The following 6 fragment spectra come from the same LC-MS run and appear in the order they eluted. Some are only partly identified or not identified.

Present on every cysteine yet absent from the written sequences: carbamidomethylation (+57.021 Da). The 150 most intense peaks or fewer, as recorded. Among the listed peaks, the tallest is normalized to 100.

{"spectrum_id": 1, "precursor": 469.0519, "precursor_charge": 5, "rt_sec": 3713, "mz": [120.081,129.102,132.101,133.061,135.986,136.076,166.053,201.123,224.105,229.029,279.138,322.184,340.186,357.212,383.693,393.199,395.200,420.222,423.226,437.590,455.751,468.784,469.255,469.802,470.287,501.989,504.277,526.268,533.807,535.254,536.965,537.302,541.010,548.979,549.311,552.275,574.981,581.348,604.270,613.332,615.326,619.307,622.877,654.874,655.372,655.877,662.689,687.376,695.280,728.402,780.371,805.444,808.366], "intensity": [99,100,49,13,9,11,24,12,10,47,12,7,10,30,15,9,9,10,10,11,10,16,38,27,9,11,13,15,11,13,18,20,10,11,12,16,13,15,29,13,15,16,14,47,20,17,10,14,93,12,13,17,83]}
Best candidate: KEVFDNDGKPRVDILKAHLM(ox)
Conf.: 90%
Assignments: [(120.08, "immonium F"), (654.87, "y11++"), (357.21, "b3"), (166.05, "y1"), (537.30, "y14+++ isotope"), (655.37, "y11++ isotope"), (536.97, "y14+++"), (655.88, "y11++ 2nd isotope"), (619.31, "b5"), (615.33, "y5"), (622.88, "y11-CH4SO++"), (574.98, "y15+++"), (504.28, "b4"), (279.14, "y2"), (340.19, "b3-NH3"), (322.18, "int. AHL")]

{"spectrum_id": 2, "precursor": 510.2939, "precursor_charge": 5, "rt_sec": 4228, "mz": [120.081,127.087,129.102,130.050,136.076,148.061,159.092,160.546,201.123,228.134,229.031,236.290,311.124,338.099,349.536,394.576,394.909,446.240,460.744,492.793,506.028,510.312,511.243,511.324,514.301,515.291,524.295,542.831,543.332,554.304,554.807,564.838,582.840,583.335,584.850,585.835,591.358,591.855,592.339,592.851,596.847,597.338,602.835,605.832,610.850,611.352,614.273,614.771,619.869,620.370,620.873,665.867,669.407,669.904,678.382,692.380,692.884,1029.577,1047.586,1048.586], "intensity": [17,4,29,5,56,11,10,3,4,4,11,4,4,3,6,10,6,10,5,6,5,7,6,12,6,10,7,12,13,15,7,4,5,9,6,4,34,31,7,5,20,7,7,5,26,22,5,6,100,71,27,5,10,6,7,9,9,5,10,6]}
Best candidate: KVKYVDLGGSYVGPTQNRILRLA
Conf.: 60%
Not ruled out: other 40%
Assignments: [(619.87, "y11++"), (620.37, "y11++ isotope"), (136.08, "immonium Y"), (591.36, "y10++"), (591.86, "y10++ isotope"), (620.87, "y11++ 2nd isotope"), (543.33, "y9++ isotope"), (542.83, "y9++"), (515.29, "b10-H2O++"), (394.58, "y10+++"), (669.41, "y12++"), (1047.59, "b10"), (524.30, "b10++"), (1048.59, "b10 isotope"), (394.91, "y10+++ isotope"), (669.90, "y12++ isotope"), (582.84, "y10-NH3++"), (1029.58, "b10-H2O"), (605.83, "b11++"), (228.13, "int. LGG")]

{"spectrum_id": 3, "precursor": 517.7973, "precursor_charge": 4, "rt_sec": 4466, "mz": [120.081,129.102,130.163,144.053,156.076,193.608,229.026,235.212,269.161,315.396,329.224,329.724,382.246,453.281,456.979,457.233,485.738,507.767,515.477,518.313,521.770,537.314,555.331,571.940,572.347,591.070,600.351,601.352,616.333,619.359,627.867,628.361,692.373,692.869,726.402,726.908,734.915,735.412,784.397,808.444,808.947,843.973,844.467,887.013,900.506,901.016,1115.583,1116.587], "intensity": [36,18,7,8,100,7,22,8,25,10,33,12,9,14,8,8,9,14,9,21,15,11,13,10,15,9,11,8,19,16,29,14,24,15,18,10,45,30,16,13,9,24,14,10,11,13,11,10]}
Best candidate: KRVTSIADRLNVDFALIH
Conf.: 90%
Assignments: [(156.08, "y1"), (734.92, "b13++"), (120.08, "immonium F"), (735.41, "b13++ isotope"), (627.87, "b11++"), (269.16, "y2"), (843.97, "b15++"), (692.37, "y12++"), (726.40, "b13-NH3++"), (619.36, "b11-NH3++"), (692.87, "y12++ isotope"), (572.35, "b5"), (453.28, "y4"), (844.47, "b15++ isotope"), (555.33, "b5-NH3"), (808.44, "b14++"), (600.35, "y5"), (900.51, "b16++"), (726.91, "b13-NH3++ isotope"), (382.25, "y3"), (808.95, "b14++ isotope"), (601.35, "y5 isotope")]

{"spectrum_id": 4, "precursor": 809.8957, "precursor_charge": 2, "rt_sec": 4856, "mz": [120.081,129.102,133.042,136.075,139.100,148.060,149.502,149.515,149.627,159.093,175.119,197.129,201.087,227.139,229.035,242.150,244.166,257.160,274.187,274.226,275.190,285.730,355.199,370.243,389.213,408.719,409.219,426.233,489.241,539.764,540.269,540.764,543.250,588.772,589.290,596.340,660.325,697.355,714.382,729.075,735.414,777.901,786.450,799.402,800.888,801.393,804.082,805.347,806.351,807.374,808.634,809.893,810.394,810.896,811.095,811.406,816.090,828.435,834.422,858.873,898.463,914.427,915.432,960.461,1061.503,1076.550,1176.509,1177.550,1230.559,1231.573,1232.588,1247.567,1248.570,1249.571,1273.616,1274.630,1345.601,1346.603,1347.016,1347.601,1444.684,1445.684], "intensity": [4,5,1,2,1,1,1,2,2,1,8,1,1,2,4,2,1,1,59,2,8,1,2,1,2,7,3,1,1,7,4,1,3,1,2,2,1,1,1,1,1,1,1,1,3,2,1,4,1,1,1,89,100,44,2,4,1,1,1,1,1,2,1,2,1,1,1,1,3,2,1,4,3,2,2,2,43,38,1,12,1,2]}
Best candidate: (ac)-ALQADFDRAAEDVR
Conf.: 99%
Assignments: [(810.39, "prec++ isotope"), (809.89, "prec++"), (274.19, "y2"), (810.90, "prec++ 2nd isotope"), (1345.60, "b12"), (1346.60, "b12 isotope"), (1347.60, "b12 2nd isotope"), (275.19, "y2 isotope"), (175.12, "y1"), (408.72, "y7++"), (539.76, "y9++"), (120.08, "immonium F"), (1247.57, "y11-NH3"), (540.27, "y9++ isotope"), (409.22, "y7++ isotope"), (1248.57, "y11-NH3 isotope"), (1230.56, "b11"), (800.89, "prec-H2O++"), (242.15, "int. LQ"), (1231.57, "b11 isotope"), (227.14, "b2"), (914.43, "y8-NH3"), (801.39, "prec-H2O++ isotope"), (1249.57, "y11-NH3 2nd isotope"), (589.29, "y5"), (1445.68, "b13 isotope"), (389.21, "y3"), (355.20, "b3"), (660.33, "y6"), (1176.51, "y10-NH3"), (1444.68, "b13"), (915.43, "y8-NH3 isotope"), (799.40, "y7-NH3"), (1061.50, "y9-NH3"), (588.77, "y10-NH3++"), (257.16, "y2-NH3"), (426.23, "b4"), (201.09, "int. AE")]

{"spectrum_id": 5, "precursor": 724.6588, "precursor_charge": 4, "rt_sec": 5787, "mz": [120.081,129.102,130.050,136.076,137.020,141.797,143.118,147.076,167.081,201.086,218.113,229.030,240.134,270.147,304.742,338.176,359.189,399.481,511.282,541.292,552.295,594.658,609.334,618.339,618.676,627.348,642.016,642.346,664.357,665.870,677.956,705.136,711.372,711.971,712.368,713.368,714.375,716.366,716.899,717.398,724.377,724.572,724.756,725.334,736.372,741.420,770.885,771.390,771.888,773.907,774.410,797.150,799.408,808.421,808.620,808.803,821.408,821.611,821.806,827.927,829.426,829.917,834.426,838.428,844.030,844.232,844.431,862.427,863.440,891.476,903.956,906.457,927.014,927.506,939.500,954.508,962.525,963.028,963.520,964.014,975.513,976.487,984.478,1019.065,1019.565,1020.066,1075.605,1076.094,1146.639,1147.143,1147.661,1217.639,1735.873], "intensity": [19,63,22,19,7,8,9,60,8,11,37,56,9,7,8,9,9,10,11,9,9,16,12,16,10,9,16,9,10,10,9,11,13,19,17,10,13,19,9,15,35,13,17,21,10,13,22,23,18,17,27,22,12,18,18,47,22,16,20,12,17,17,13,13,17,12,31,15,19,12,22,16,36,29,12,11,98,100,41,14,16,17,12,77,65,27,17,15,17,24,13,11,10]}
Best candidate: KKPMVVLGSSALQRNDGAAILAAVSSIAQ
Conf.: 90%
Assignments: [(963.03, "b19++ isotope"), (962.53, "b19++"), (1019.07, "b20++"), (1019.57, "b20++ isotope"), (129.10, "b2++"), (147.08, "y1"), (218.11, "y2"), (1020.07, "b20++ 2nd isotope"), (1147.14, "b23++ isotope"), (130.05, "y1-NH3"), (1146.64, "b23++"), (1075.61, "b21++"), (594.66, "b17+++"), (642.02, "b19+++"), (618.34, "b18+++"), (717.40, "b21+++"), (891.48, "b17++"), (201.09, "y2-NH3"), (618.68, "b18+++ isotope"), (642.35, "b19+++ isotope"), (359.19, "int. SSAL")]
Likely co-fragmented peptide: KQLQELEDKQNADISAMQDTINKLENELRTT (5+, m/z 724.17): b5 627.35, y7 862.43, y8 975.51, y10 1217.64

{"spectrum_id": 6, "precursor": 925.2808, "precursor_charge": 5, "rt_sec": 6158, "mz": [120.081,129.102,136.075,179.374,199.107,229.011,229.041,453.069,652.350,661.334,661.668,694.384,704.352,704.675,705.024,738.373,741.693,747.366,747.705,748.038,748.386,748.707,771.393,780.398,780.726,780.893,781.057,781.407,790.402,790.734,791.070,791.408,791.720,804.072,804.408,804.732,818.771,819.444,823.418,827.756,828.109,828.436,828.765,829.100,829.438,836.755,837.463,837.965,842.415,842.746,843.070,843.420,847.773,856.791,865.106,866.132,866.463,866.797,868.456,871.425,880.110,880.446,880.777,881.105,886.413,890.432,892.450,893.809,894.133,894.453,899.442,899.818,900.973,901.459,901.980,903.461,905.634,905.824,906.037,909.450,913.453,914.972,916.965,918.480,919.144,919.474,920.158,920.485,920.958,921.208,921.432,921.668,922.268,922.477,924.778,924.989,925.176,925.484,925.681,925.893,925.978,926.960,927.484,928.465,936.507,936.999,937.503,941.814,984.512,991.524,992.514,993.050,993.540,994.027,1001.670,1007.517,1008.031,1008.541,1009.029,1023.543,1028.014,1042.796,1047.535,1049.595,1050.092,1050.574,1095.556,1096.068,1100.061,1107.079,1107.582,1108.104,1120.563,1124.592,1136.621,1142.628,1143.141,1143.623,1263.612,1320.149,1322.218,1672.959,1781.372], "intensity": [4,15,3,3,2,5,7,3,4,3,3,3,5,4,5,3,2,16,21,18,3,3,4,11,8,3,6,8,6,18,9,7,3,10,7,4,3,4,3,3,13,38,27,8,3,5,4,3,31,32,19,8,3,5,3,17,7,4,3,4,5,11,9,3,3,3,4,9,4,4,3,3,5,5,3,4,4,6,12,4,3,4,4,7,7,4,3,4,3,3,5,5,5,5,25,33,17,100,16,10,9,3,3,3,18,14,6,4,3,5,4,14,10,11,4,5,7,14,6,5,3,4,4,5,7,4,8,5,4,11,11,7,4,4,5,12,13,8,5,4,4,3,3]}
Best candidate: KVQSLQDEVAFLRSNHEEEVADLLAQIQASHITVERKDYL
Conf.: 90%
Assignments: [(828.44, "y14-NH3++"), (842.75, "b22+++ isotope"), (842.42, "b22+++"), (747.71, "b19+++ isotope"), (936.51, "y16++"), (748.04, "b19+++ 2nd isotope"), (747.37, "b19+++"), (993.05, "y17++"), (1142.63, "y20++"), (1107.08, "y19++"), (780.40, "y13++"), (880.45, "b23+++ isotope"), (1107.58, "y19++ isotope"), (804.07, "b21+++"), (880.78, "b23+++ 2nd isotope"), (804.41, "b21+++ isotope"), (1050.09, "y18++ isotope"), (918.48, "b16-NH3++"), (704.35, "b18+++"), (922.48, "y7"), (921.67, "prec-H2O^5"), (880.11, "b23+++"), (900.97, "y15++"), (1023.54, "y8"), (1136.62, "y9"), (1049.60, "y18++"), (991.52, "b17++"), (1120.56, "b19++"), (771.39, "y13-H2O++"), (120.08, "immonium F"), (892.45, "y15-NH3++"), (1047.54, "b18-NH3++"), (984.51, "y17-NH3++"), (780.89, "y13++ isotope"), (928.47, "b8"), (661.33, "b17+++"), (694.38, "y5"), (823.42, "y6"), (927.48, "y16-H2O++"), (881.11, "b23+++ 3rd isotope"), (136.08, "immonium Y"), (661.67, "b17+++ isotope")]

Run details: Sample from Homo sapiens. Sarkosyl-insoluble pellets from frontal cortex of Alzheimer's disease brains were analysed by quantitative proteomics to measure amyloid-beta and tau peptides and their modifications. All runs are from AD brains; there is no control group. Sample conditions: material: frontal cortex; clinical group: Alzheimer's disease. enzyme=Lys-N. These are HCD spectra acquired on Orbitrap Eclipse.